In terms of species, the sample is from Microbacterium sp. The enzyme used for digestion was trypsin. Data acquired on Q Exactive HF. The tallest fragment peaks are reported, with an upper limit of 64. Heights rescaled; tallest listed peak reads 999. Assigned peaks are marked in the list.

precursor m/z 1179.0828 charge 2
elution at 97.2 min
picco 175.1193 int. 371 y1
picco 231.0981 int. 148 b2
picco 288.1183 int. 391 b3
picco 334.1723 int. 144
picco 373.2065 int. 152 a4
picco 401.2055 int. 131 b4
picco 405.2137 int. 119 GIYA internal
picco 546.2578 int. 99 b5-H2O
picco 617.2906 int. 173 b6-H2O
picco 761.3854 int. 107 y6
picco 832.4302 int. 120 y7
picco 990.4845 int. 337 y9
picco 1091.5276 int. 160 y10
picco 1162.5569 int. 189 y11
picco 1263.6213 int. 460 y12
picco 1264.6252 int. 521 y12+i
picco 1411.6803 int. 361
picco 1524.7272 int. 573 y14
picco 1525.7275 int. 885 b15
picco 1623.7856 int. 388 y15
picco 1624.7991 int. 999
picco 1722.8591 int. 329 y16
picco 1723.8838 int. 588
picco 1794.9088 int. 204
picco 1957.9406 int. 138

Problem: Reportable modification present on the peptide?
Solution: No.

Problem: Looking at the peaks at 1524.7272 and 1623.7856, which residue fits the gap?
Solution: gap=99.0584; residue=valine (V); residue mass=99.0684

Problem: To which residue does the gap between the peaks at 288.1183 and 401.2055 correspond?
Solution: The residue matching the gap of 113.0872 is leucine or isoleucine (L/I), residue mass 113.0841.

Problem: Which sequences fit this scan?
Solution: TEGIYAVVNFTATSAATQELDR [0.99]

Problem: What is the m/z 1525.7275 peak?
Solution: The peak at m/z 1525.7275 is b15: the first 15 residues (TEGIYAVVNFTATSA), charge 1+.

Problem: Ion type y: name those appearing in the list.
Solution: y1, y6, y7, y9, y10, y11, y12, y14, y15 and y16.

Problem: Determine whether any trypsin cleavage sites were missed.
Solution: The peptide contains none.

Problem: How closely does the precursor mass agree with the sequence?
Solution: Expected m/z 1179.0846; deviation -1.5 ppm.